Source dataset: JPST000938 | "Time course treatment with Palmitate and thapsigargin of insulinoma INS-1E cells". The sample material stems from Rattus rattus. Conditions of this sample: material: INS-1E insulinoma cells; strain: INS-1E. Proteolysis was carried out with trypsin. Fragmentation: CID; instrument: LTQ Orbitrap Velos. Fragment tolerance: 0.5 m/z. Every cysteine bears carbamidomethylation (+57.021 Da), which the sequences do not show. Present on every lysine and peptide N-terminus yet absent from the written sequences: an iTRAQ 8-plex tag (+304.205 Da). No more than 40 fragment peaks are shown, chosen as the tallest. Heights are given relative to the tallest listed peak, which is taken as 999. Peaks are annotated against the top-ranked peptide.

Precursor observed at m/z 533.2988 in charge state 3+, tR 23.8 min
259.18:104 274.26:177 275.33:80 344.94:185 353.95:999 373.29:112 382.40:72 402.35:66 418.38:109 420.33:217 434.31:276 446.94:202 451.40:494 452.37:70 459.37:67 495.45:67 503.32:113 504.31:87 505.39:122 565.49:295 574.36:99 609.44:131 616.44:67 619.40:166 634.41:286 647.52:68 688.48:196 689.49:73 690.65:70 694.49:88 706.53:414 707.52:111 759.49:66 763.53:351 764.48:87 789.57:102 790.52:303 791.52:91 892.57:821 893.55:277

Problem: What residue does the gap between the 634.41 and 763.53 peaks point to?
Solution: They sit 129.12 apart, and that matches glutamate (E) (residue mass 129.04).

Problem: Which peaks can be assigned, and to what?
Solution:
451.40 → y1+ +K
609.44 → y3+ +SA
706.53 → y4+ +P
353.95 → y4++
418.38 → y5++ +E
434.31 → b1+ +E
634.41 → b3+ +SI
763.53 → b4+ +E
382.40 → b4++
892.57 → b5+ +E
446.94 → b5++
495.45 → b6++ +P
505.39 → y2-NH3+
688.48 → y4-H2O+
344.94 → y4-H2O++
503.32 → b2-H2O+
616.44 → b3-H2O+
373.29 → b4-H2O++
565.49 → b8-H2O++
452.37 → y1+ isotope
707.52 → y4+ isotope
764.48 → b4+ isotope
893.55 → b5+ isotope

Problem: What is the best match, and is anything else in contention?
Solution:
* ESIEEPSAK (confidence 0.99)